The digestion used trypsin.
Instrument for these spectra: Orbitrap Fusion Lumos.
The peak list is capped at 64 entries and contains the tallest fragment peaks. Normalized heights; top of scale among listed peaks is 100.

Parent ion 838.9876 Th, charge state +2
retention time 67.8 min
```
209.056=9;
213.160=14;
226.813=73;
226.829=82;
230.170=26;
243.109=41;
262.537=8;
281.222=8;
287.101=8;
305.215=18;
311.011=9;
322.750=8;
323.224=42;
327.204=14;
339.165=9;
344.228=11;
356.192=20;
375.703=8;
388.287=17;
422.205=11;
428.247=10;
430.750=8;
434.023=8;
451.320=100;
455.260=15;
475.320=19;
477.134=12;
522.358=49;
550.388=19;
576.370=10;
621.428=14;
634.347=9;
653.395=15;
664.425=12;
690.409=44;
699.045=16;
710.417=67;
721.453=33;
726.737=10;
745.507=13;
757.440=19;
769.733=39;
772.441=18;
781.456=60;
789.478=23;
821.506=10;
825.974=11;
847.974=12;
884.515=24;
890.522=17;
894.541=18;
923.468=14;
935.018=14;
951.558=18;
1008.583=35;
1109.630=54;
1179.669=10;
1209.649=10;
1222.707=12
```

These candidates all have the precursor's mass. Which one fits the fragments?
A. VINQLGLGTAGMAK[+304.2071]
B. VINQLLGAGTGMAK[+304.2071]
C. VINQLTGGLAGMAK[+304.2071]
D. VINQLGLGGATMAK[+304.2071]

(C)
In terms of matched b and y ions, the counts are 10 for A, 9 for B, 13 for C and 8 for D.

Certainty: 99%
Identified fragments:
  213.16 b2
  305.22 cleaved tag
  327.20 b3
  356.19 int. INQ
  451.32 y1
  455.26 b4
  522.36 y2
  653.40 y3
  710.42 y4
  781.46 y5
  894.54 y6
  951.56 y7
  1008.58 y8
  1109.63 y9
  1222.71 y10